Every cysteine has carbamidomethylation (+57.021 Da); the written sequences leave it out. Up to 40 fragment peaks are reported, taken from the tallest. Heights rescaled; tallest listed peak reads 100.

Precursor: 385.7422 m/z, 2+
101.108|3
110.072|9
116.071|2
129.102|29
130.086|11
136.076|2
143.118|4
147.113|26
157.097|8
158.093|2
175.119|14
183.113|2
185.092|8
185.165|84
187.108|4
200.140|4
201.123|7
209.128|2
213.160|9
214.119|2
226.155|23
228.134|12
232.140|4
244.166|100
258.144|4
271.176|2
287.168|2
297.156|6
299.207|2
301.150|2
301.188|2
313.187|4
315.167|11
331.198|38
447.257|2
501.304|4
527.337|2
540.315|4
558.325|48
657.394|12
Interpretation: LVGGISPK
Assignment confidence: 99%
Molecular formula: C35H63N9O10 | Monoisotopic mass: 769.4698 Da | Error: +0.1 ppm | Intensity explained: 87% | Bonds covered: 6 of 7 | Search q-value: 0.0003 | Protein match: Succinate--CoA ligase [ADP/GDP-forming] subunit alpha, mitochondrial (Scsalpha1, Q94522) | Location: 64-71 | Organism: Drosophila melanogaster | Observed mass: 769.470 Da
Peak identities:
- y1, 147.113
- y2, 244.166
- y3, 331.198
- y5, 501.304
- y6, 558.325
- y7, 657.394
- b2, 213.160
- y1-H2O, 129.102
- y1-NH3, 130.086
- y2-H2O, 226.155
- y3-H2O, 313.187
- y6-H2O, 540.315
- a2, 185.165
- internal VG, 157.097
- internal IS-H2O, 183.113
- internal SP, 185.092
- internal IS, 201.123
- internal VGG, 214.119
- internal GGI, 228.134
- internal GIS, 258.144
- internal GGIS, 315.167
- immonium K, 101.108

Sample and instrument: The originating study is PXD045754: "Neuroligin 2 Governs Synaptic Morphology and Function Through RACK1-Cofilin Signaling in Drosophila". The sample was taken from Drosophila melanogaster. Conditions of this sample: extract: affinity pull-down. Proteolysis: trypsin. Peptides were fragmented with HCD and the spectra were recorded on Q Exactive.